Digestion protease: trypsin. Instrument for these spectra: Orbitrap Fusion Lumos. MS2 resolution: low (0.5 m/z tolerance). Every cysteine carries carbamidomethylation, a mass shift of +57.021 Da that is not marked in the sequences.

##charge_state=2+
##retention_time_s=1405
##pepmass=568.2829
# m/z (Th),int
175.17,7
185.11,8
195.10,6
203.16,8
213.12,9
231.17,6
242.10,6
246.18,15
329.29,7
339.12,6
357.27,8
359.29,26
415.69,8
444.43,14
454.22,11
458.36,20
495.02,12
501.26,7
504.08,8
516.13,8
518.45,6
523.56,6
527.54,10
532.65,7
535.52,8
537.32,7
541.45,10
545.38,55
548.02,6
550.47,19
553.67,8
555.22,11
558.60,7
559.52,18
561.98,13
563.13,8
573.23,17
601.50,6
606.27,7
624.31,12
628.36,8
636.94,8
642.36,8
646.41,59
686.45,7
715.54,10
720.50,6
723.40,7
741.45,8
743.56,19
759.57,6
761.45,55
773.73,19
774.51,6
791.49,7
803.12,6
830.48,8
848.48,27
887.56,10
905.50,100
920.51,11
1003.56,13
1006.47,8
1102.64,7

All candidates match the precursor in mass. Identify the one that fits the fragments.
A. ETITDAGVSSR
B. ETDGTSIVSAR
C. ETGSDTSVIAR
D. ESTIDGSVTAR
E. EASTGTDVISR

The answer is C, ETGSDTSVIAR. The b and y ions that match come to 5 for A, 8 for B, 12 for C, 4 for D and 5 for E.

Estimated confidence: very strong
Labelled peaks:
175.17 → y1
246.18 → y2
359.29 → y3
458.36 → y4
545.38 → y5
646.41 → y6
761.45 → y7
848.48 → y8
905.50 → y9
1006.47 → y10
231.17 → b2
628.36 → y6-H2O
830.48 → y8-H2O
887.56 → y9-H2O
444.43 → y9-H2O 2+
495.02 → y10-H2O 2+
213.12 → b2-H2O
357.27 → b4-H2O
573.23 → b6-H2O
203.16 → a2
559.52 → prec-H2O 2+